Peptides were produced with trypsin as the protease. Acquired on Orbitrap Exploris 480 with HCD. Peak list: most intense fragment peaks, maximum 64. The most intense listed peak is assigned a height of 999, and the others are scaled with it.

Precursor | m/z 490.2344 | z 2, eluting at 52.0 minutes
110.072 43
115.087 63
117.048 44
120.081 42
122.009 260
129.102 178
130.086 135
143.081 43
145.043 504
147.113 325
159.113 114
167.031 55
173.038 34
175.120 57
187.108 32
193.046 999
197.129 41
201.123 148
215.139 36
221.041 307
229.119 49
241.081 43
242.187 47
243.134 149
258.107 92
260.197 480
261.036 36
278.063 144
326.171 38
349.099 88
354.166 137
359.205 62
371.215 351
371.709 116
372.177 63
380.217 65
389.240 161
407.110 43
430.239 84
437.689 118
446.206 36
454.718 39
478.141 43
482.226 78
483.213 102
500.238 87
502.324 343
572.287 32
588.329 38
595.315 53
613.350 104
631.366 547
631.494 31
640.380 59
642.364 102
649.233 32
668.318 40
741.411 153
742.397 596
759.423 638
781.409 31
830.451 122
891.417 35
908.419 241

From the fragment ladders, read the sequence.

Precursor m/z = 490.2344, charge = 2+, neutral mass = 978.454 Da.

y-ion ladder, read starting at the C-terminus, from H2O plus a proton (19.018):
y1 147.113: +128.095 = K
y2 260.197: +113.084 = L/I
y3 389.240: +129.043 = E
y4 502.324: +113.084 = L/I
y5 631.366: +129.042 = E
y6 759.423: +128.057 = Q
y7 908.419: +148.996 = C(+45.99)
Subtracting the last y ion from MH+: 71.04 = A

With a proton (1.007) as the starting point, the b ladder from the N-terminus reads:
b2 221.041: +220.034 = a gap that could be A + C(+45.99)
b3 349.099: +128.058 = Q
b4 478.141: +129.042 = E

Calculated mass 978.451 Da; matched peptide AC[Methylthio]QELELK. The steps do not tell L from I, so the letters chosen there are not shown by the ladders.

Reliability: secure
Identified fragments: 129.10 (y1-H2O), 130.09 (y1-NH3), 147.11 (y1), 193.05 (a2), 215.14 (EL-CO internal), 221.04 (b2), 242.19 (y2-H2O), 243.13 (EL internal), 258.11 (QE internal), 260.20 (y2), 278.06 (C[Methylthio]Q internal), 349.10 (b3), 354.17 (ELE-H2O internal), 371.22 (y6-H2O^2), 372.18 (ELE internal), 380.22 (y6^2), 389.24 (y3), 446.21 (y7-NH3^2), 454.72 (y7^2), 478.14 (b4), 500.24 (QELE internal), 502.32 (y4), 613.35 (y5-H2O), 631.37 (y5), 741.41 (y6-H2O), 742.40 (y6-NH3), 759.42 (y6), 908.42 (y7)